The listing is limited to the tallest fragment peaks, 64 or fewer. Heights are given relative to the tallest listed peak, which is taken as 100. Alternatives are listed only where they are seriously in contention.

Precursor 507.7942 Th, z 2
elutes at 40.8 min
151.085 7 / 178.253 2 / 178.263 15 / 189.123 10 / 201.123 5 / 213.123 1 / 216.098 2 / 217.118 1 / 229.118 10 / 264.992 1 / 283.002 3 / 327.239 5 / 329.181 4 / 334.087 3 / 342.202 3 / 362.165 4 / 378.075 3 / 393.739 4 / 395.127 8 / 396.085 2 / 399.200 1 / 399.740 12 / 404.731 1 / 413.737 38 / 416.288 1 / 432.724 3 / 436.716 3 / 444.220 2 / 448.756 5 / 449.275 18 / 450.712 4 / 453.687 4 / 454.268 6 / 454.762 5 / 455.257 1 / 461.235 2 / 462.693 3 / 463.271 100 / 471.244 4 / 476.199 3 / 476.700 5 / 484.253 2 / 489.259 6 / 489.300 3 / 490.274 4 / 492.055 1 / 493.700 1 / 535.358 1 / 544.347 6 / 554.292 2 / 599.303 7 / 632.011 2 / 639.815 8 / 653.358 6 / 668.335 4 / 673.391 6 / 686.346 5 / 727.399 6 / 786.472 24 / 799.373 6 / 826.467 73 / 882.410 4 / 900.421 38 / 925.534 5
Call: VEIEQKVVA [almost certain]
Modifications: none; Molecular formula: C45H79N11O15; Precursor error: -1.8 ppm; Explained intensity: 60%; Backbone bonds with an ion: 7 of 8; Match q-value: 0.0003; Protein: Nesprin-1 (SYNE1, Q8NF91); Protein positions: 6131-6139; Measured neutral mass: 1013.574 Da
Peaks accounted for: [(463.271, "b8^2"), (826.467, "b7"), (413.737, "b7^2"), (786.472, "y7"), (189.123, "y2"), (229.118, "b2"), (599.303, "b5"), (673.391, "y6"), (454.268, "b8-18^2"), (727.399, "b6"), (544.347, "y5"), (327.239, "int. KVV"), (454.762, "b8-17^2"), (925.534, "b8"), (201.123, "a2"), (393.739, "y7^2"), (471.244, "b4"), (342.202, "b3"), (416.288, "y4"), (404.731, "b7-18^2")]

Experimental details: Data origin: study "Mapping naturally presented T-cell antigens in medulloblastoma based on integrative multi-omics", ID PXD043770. organism=Homo sapiens. Sample conditions: material: brain tumor tissue; clinical group: medulloblastoma; extract: HLA class I immunoprecipitation (W6/32). These peptides were analyzed without prior protease digestion. Which instrument and fragmentation? Orbitrap Fusion Lumos and CID.